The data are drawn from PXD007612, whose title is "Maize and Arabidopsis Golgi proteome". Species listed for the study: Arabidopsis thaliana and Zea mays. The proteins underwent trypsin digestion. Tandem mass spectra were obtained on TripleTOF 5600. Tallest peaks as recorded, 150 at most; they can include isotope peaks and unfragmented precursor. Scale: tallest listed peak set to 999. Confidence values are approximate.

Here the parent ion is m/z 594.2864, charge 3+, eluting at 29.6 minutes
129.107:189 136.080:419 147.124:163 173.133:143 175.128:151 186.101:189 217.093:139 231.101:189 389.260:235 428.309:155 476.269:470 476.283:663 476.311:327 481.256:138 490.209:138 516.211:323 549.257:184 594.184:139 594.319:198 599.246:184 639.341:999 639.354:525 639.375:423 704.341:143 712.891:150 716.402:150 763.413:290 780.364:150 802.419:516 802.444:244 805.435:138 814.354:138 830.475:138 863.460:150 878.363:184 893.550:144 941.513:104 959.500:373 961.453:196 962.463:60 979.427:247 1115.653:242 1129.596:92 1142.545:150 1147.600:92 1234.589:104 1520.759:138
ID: FSKPSSEDTYYSLTR, fairly confident, 90%
Mods: none; Molecular formula: C79H117N19O28; Measured neutral mass: 1779.837 Da
Marked peaks:
217.093  b2-H2O
389.260  y3
476.283  y4
490.209  b9²⁺
639.341  y5
802.419  y6
878.363  b8
961.453  b9-H2O
962.463  b9-H2O isotope
979.427  b9
1142.545  b10
1234.589  y10